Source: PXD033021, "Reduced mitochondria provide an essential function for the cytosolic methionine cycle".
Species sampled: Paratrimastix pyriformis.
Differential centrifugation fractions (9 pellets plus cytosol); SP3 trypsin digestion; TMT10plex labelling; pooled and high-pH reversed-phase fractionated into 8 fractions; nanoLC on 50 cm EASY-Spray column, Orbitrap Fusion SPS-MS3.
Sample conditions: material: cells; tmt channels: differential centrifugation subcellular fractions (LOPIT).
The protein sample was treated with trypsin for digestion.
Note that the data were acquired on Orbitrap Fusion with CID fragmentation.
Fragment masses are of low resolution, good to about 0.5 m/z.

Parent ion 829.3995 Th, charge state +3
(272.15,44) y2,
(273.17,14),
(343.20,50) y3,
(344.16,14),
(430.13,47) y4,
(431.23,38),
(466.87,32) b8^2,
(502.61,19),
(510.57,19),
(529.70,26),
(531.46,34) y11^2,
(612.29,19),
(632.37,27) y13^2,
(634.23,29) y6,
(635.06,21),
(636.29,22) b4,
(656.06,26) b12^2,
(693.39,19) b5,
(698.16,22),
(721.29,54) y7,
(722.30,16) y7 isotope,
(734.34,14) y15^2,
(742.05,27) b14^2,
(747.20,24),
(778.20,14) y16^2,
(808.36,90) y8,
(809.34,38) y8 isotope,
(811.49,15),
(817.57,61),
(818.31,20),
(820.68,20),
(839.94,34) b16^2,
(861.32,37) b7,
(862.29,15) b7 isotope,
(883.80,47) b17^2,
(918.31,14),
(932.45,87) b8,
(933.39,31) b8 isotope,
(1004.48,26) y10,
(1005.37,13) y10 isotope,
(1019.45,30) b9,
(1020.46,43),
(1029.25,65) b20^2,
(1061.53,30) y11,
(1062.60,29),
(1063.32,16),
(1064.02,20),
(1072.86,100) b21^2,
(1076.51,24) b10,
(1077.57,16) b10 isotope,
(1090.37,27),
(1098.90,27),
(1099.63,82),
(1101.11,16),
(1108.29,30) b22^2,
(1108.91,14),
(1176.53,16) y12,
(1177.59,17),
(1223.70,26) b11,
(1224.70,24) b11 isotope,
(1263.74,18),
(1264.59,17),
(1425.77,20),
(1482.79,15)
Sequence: [TMT6plex]-GFSDGPAASGFSDGPVSSGFSAPR, near certain
Modifications: a TMT 6/10/11-plex tag on the N-terminus
Elemental formula: C106[13C]4H161N28[15N]O37
Theoretical neutral mass: 2485.1713 Da
Precursor mass error: +2.2 ppm
Explained intensity: 64%
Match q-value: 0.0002